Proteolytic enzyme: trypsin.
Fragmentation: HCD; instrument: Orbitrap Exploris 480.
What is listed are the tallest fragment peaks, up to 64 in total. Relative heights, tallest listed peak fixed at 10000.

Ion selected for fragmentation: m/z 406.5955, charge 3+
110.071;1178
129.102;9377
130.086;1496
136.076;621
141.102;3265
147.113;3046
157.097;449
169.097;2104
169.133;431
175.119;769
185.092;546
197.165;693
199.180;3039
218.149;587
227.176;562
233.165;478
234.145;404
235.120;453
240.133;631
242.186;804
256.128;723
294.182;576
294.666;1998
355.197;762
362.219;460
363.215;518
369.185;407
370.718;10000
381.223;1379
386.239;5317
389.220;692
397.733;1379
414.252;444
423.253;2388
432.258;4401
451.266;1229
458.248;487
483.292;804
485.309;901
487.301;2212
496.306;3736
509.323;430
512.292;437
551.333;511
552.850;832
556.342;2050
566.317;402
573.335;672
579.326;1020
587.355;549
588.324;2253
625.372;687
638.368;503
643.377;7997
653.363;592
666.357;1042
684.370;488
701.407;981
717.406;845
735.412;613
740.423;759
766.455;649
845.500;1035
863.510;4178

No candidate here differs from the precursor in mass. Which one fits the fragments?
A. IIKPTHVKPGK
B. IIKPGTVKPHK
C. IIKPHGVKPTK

Answer: B
Totals of matched b and y ions: 7 for A, 9 for B and 7 for C.

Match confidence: 0.99
Peak assignments:
- y1-H2O, 129.102
- internal-GTVK, 386.239
- y8^2+, 432.258
- y8, 863.510
- y9^2+, 496.306
- y1, 147.113
- a2, 199.180
- y8-H2O^2+, 423.253
- y9-H2O^2+, 487.301
- y1-NH3, 130.086
- y3, 381.223
- imm H, 110.071
- y8-H2O, 845.500
- y10^2+, 552.850
- internal-PGTVK, 483.292
- internal-PGTV, 355.197
- internal-PGT, 256.128
- y7, 766.455
- b4-NH3^2+, 218.149
- b2, 227.176
- y3-H2O, 363.215
- b3-H2O^2+, 169.133
- y4, 509.323